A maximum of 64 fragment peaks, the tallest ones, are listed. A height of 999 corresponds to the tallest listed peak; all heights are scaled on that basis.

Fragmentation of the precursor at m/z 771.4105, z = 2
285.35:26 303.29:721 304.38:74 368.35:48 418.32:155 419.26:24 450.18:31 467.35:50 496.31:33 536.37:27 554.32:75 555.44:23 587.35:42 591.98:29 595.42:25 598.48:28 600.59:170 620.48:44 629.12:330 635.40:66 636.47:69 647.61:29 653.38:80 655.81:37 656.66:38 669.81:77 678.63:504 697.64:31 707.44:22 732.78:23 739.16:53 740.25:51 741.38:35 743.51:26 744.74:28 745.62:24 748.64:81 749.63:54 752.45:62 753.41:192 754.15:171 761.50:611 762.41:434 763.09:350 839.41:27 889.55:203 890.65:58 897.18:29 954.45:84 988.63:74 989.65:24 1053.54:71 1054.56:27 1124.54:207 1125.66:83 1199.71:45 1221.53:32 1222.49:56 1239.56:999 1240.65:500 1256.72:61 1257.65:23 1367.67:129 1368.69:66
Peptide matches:
1. SVVGPNVKPMDDKR (confidence 0.99)
Elemental formula: C65H112N20O21S | Calculated mass: 1540.8032 Da | Precursor mass error: +2.1 ppm | Measured neutral mass: 1540.806 Da | Order not fixed by the main ion series: S1-V2, P5-N6, P9-D11
Peak assignments:
285.35 26 y2-H2O+
303.29 721 y2+
304.38 74 ?
368.35 48 ?
418.32 155 y3+
419.26 24 y3+ iso1
450.18 31 ?
467.35 50 ?
496.31 33 ?
536.37 27 b6-H2O+
554.32 75 b6+
555.44 23 b6+ iso1
587.35 42 ?
591.98 29 ?
595.42 25 ?
598.48 28 ?
600.59 170 y10++
620.48 44 ?
629.12 330 y11++
635.40 66 b7-H2O+
636.47 69 b7-NH3+
647.61 29 ?
653.38 80 b7+
655.81 37 ?
656.66 38 ?
669.81 77 ?
678.63 504 y12++
697.64 31 ?
707.44 22 ?
732.78 23 ?
739.16 53 ?
740.25 51 ?
741.38 35 ?
743.51 26 ?
744.74 28 ?
745.62 24 ?
748.64 81 ?
749.63 54 ?
752.45 62 ?
753.41 192 a8+
754.15 171 ?
761.50 611 y6+
762.41 434 ?
763.09 350 ?
839.41 27 ?
889.55 203 y7+
890.65 58 y7+ iso1
897.18 29 ?
954.45 84 ?
988.63 74 y8+
989.65 24 y8+ iso1
1053.54 71 ?
1054.56 27 ?
1124.54 207 b11+
1125.66 83 b11+ iso1
1199.71 45 y10+
1221.53 32 ?
1222.49 56 ?
1239.56 999 b12+
1240.65 500 b12+ iso1
1256.72 61 y11+
1257.65 23 y11+ iso1
1367.67 129 b13+
1368.69 66 b13+ iso1

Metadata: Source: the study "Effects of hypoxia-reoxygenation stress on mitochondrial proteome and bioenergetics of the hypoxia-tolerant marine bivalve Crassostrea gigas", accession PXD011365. Taxon: Magallana gigas. Recorded for this sample: material: gill mitochondria. Proteins were digested with trypsin. Method used for fragmentation: CID. Low-resolution MS/MS; allow 0.5 m/z on fragment masses.